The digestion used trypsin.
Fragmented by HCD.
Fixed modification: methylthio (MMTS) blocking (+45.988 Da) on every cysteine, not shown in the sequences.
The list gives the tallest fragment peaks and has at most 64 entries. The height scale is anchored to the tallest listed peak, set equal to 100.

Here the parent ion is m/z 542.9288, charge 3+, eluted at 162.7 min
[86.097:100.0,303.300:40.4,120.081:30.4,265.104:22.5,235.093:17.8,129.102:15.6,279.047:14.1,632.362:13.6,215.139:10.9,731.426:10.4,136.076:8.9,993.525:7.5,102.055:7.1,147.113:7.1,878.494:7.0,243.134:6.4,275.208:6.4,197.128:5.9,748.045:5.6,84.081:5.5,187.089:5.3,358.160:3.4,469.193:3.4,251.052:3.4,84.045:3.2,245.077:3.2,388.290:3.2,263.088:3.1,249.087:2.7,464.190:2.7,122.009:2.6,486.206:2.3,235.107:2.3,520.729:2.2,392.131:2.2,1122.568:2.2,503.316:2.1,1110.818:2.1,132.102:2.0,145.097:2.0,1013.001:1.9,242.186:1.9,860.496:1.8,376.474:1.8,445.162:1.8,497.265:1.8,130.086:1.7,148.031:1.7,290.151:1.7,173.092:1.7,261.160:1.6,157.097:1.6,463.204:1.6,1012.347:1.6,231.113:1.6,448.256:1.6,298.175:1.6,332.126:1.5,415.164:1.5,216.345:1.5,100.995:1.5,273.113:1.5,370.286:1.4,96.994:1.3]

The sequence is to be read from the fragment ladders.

The neutral mass calculated from the precursor m/z 542.9288 and charge 3+ is 1625.765 Da.

y series, read from the C-terminus, starting from water plus a proton (19.018):
y1 147.113: +128.095 = K
y2 275.208: +128.095 = K
y3 388.290: +113.082 = L/I
y4 503.316: +115.026 = D
y5 632.362: +129.046 = E
y6 731.426: +99.064 = V
y7 878.494: +147.068 = F
y8 993.525: +115.031 = D
y9 1122.568: +129.043 = E
Last y -> MH+ (whole peptide): 504.20 = residues not identified by this step

b fragments, read from the N-terminus, starting with one proton (1.007):
b2 263.088: +262.081 = a mass that would fit C(+45.99) + L/I, or D + F, or D + M(+15.99), or M + M
b3 392.131: +129.043 = E

Given the precursor mass, the b ion at 392.131 and the y ion at 1122.568 break bonds that are 113.08 apart: L/I

So far the sequence reads [262.081]ELEDFVEDLKK, with masses in place of the unread parts. Mass does not tell L from I, so L stands for either.

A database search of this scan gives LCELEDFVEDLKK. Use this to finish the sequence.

- LC(+45.99): calculated 262.081, observed 262.081
Total: 1625.768 Da calculated, 1625.765 Da from the precursor.

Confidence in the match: 99%
Peaks accounted for: 84.045 immonium E-H2O, 84.081 immonium K-NH3, 86.097 immonium L/I, 102.055 immonium E, 120.081 immonium F, 129.102 y1-H2O, 130.086 y1-NH3, 147.113 y1, 215.139 EL-CO internal, 235.093 a2, 242.186 LK internal, 243.134 EL internal, 245.077 b2-H2O, 251.052 CE-CO internal, 263.088 b2, 275.208 y2, 279.047 CE internal, 358.160 LED internal, 388.290 y3, 392.131 b3, 497.265 y8 2+, 503.316 y4, 632.362 y5, 731.426 y6, 878.494 y7, 993.525 y8, 1122.568 y9